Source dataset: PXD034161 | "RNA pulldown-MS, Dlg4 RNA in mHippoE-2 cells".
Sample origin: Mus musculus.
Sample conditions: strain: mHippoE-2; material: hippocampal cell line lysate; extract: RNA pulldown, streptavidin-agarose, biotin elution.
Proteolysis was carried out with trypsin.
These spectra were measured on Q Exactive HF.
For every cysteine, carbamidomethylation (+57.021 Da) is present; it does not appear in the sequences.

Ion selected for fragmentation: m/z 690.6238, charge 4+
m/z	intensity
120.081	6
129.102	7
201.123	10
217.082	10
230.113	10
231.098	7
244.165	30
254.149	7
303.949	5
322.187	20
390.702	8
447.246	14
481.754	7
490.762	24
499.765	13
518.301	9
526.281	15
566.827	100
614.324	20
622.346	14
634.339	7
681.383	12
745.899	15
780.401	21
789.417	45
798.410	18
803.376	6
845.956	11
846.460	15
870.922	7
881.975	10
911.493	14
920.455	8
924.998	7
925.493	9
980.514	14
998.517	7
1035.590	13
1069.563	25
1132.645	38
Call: RLQESPSLSALSETQPPSPARPSVPK, high
Elemental formula: C119H199N35O40 | Mass error: +1.7 ppm | Explained intensity: 87% | Cleavages seen: 11 of 25 | Protein: Striated muscle-specific serine/threonine-protein kinase (Speg, Q62407) | Position in protein: 2165-2190 | Protein's organism: Mus musculus | Observed mass: 2758.466 Da | Residues whose order the peaks leave open: R1-S5, P6-S7, T14-Q15, P17-V24, P25-K26
Identified fragments: 129.102 [y1-H2O], 201.123 [internal SL], 217.082 [internal ES], 230.113 [internal TQ], 231.098 [internal ET], 244.165 [y2], 390.702 [b7-H2O^2], 447.246 [b8-H2O^2], 490.762 [b9-H2O^2], 499.765 [b9^2], 518.301 [y10^2], 526.281 [b10-H2O^2], 566.827 [y11^2], 614.324 [b5], 622.346 [y12-NH3^2], 681.383 [y13^2], 745.899 [y14^2], 780.401 [b7-H2O], 789.417 [y15^2], 798.410 [b7], 845.956 [y16^2], 846.460 [y16^2+i], 911.493 [b8], 924.998 [y18^2], 925.493 [y18^2+i], 980.514 [b9-H2O], 998.517 [b9], 1035.590 [y10], 1069.563 [b10], 1132.645 [y11]